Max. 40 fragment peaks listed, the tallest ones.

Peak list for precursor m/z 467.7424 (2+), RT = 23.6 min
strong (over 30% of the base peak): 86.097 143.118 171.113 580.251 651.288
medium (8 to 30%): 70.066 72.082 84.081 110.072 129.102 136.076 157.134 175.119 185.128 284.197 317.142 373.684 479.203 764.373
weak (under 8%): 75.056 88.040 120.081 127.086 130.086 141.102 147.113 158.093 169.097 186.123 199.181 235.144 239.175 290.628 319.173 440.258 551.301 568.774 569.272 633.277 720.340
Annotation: 175.119 y1 +R, 319.173 y3 +SG, 479.203 y4 +C[+57.0215], 580.251 y5 +T, 290.628 y5++, 651.288 y6 +A, 764.373 y7 +L, 171.113 b2 +GI, 284.197 b3 +L, 158.093 y1-NH3, 633.277 y6-H2O, 317.142 y6-H2O++, 373.684 y7-H2O++, 143.118 a2, 157.134 internal-LA-CO, 185.128 internal-LA, 86.097 imm(L/I)
Putative IDs:
  GILATC[+57.0215]SGR (high)
PTMs: carbamidomethylation on C6
Elemental formula: C37H67N13O13S
Calculated monoisotopic mass: 933.4702 Da
Mass error: +0.0 ppm
Taxon: Frankia alni
Order not shown by the fragments: G1-I2, S7-G8

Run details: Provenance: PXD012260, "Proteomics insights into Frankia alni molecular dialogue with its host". Source species: Frankia alni ACN14a. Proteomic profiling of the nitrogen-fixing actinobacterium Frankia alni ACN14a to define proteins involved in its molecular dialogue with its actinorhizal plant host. Experimental condition: strain: ACN14a. Enzyme used for proteolysis: trypsin. Measured on Q Exactive.